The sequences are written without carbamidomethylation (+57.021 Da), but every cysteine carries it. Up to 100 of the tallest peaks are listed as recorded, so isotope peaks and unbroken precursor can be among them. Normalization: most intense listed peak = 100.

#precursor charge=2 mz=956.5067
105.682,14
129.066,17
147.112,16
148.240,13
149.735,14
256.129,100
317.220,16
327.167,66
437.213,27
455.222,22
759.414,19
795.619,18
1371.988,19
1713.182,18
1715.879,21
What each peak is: 147.112 y(1); 256.129 b(2); 317.220 y(3); 327.167 b(3); 437.213 b(4)-18; 455.222 b(4); 759.414 y(7)
Interpretation: (fo)-VQAQLNTEQLLDDVVAK
ID confidence: 40%
Alternatives: other (60%)
Observed mass: 1910.999 Da

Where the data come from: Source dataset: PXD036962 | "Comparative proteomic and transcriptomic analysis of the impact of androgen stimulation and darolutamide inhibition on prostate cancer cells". The sample was prepared from Homo sapiens. Conditions of this sample: strain: VCaP; material: prostate cancer cell line. Proteolysis: trypsin. MS2 spectra: HCD, acquired on Q Exactive Plus.